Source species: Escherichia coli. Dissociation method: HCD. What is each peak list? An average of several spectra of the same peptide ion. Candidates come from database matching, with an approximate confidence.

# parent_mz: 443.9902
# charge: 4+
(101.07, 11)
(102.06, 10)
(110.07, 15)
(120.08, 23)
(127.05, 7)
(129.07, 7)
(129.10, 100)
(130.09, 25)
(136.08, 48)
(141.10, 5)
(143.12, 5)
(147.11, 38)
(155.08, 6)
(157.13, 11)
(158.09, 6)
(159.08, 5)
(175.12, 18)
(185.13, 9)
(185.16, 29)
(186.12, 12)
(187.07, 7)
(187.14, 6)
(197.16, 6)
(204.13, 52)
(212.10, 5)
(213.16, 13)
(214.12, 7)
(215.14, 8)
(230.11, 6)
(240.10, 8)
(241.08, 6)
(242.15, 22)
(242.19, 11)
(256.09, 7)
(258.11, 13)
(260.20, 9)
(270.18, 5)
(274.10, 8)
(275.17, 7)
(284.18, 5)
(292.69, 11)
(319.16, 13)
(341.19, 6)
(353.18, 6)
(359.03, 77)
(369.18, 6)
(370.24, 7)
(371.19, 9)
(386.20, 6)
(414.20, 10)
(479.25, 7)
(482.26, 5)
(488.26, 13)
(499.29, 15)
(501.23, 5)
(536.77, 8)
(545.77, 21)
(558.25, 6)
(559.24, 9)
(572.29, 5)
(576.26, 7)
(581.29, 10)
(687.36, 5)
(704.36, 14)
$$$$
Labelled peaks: 147.11 -> y1; 204.13 -> y2; 319.16 -> y3; 576.26 -> y5; 704.36 -> y6; 488.26 -> y9 2+; 545.77 -> y10 2+; 581.29 -> y11 2+; 242.19 -> b2; 370.24 -> b3; 499.29 -> b4; 129.10 -> y1-H2O; 130.09 -> y1-NH3; 186.12 -> y2-H2O; 558.25 -> y5-H2O; 559.24 -> y5-NH3; 479.25 -> y9-H2O 2+; 536.77 -> y10-H2O 2+; 572.29 -> y11-H2O 2+; 482.26 -> b4-NH3; 256.09 -> int(N(+0.98)GT-H2O); 274.10 -> int(N(+0.98)GT); 353.18 -> int(QEL-H2O); 371.19 -> int(QEL); 386.20 -> int(KQE); 501.23 -> int(KQEN(+0.98)); 101.07 -> Q immonium; 102.06 -> E immonium
Possible identities:
- LKQELAN(+0.98)GTLKQEN(+0.98)GK (0.99)
Modified residues: deamidation on N7 and deamidation on N14
Formula: C75H129N21O28
Theoretical neutral mass: 1771.9316 Da
Bond coverage: 11 of 15
Protein: Multidrug efflux pump subunit AcrA (acrA, P0AE06)
Location: 226-241
Organism: Escherichia coli
Order not fixed by the main ion series: L1-K2, G8-L10, Q12-E13